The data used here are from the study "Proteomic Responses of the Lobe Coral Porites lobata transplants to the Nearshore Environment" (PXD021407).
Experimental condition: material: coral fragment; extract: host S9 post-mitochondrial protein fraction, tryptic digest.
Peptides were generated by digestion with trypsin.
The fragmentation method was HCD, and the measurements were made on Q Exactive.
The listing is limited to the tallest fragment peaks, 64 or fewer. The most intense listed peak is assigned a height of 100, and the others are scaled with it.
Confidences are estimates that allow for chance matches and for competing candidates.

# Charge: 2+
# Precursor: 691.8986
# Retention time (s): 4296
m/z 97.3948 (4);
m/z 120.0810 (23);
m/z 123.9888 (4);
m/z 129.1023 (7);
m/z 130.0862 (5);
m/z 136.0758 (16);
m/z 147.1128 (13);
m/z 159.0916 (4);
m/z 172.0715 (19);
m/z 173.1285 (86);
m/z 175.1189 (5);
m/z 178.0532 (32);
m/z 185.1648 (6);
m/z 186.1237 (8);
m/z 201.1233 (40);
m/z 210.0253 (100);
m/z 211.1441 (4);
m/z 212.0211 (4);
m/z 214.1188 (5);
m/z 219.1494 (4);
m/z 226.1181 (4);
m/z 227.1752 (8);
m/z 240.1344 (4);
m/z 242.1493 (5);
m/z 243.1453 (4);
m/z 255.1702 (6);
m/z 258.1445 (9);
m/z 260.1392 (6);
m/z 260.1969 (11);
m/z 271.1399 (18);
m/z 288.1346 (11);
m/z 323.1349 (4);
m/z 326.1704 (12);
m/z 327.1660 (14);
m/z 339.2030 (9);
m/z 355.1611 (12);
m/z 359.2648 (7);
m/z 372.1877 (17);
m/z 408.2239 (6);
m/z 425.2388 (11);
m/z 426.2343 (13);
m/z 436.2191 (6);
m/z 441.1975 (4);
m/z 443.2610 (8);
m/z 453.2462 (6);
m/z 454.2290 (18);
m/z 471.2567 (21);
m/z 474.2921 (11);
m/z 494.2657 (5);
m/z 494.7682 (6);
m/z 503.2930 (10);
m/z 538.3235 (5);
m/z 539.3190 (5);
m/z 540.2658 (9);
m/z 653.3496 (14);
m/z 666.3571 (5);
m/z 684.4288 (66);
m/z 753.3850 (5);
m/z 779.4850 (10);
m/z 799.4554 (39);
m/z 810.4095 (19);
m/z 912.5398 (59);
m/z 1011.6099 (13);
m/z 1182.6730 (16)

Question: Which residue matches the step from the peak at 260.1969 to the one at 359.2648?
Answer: Peak-to-peak difference 99.0679; matches valine (V), residue mass 99.0684.

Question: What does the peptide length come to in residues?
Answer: Peptide length = 13 residues.

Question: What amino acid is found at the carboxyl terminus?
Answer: Lysine (K)

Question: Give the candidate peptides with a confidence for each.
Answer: SLGNVIDPIDVIK 0.99

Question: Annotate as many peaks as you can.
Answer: 129.1023 is y1-H2O, 130.0862 is y1-NH3, 147.1128 is y1, 172.0715 is int. GN, 173.1285 is a2, 186.1237 is int. NV-CO, 201.1233 is b2, 211.1441 is int. PI, 214.1188 is int. NV, 240.1344 is b3-H2O, 258.1445 is b3, 260.1969 is y2, 271.1399 is int. GNV, 326.1704 is int. IDP, 355.1611 is b4-NH3, 359.2648 is y3, 372.1877 is b4, 425.2388 is int. VIDP, 441.1975 is int. DPID, 443.2610 is a5, 453.2462 is b5-H2O, 454.2290 is b5-NH3, 471.2567 is b5, 474.2921 is y4, 538.3235 is int. PIDVI, 684.4288 is y6, 799.4554 is y7, 912.5398 is y8, 1011.6099 is y9, 1182.6730 is y11

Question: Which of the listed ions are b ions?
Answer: b2, b3, b4 and b5.

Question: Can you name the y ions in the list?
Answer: y1, y2, y3, y4, y6, y7, y8, y9 and y11.